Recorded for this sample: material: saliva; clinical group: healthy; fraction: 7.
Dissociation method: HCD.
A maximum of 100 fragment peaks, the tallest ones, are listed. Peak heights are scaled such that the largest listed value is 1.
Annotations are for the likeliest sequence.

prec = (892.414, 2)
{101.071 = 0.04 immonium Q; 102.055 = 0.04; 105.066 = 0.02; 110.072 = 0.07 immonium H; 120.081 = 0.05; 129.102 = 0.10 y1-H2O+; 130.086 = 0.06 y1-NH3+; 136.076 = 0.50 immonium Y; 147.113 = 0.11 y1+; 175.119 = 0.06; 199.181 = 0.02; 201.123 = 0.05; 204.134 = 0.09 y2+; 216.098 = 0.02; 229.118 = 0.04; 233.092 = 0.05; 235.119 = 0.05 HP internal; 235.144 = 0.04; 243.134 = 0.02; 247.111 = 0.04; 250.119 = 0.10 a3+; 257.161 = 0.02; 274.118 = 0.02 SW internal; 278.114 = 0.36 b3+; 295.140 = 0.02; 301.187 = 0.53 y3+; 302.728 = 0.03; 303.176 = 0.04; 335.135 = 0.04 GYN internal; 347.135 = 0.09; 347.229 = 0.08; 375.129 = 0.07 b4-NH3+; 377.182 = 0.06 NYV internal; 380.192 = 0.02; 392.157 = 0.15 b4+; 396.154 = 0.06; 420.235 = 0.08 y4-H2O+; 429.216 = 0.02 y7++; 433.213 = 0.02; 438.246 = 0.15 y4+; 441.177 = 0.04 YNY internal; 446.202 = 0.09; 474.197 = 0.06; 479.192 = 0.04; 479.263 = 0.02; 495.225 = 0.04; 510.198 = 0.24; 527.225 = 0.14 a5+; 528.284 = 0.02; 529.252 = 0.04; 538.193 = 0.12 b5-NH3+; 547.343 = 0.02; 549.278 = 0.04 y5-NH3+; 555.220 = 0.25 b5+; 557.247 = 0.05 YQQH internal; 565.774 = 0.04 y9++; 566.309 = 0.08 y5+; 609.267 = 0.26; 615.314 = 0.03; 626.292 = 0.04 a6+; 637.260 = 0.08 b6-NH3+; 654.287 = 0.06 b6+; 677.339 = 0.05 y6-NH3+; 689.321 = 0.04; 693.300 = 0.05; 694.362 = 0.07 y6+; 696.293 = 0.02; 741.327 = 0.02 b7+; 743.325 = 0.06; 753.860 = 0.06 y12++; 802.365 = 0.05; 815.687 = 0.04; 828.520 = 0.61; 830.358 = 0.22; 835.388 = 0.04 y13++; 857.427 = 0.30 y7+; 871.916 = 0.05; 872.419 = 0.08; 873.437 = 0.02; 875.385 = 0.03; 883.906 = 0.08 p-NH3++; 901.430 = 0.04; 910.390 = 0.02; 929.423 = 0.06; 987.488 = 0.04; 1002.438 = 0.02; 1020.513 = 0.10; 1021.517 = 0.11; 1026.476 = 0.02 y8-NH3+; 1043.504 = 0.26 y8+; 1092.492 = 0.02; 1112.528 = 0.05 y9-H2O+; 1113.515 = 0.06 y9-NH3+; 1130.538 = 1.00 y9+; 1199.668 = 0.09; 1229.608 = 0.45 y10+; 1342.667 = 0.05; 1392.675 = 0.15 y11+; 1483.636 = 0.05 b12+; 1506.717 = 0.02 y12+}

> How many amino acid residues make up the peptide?
Length: 15 residues.

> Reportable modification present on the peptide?
None to report.

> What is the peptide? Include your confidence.
GGYNYVSWYQQHPGK [0.99]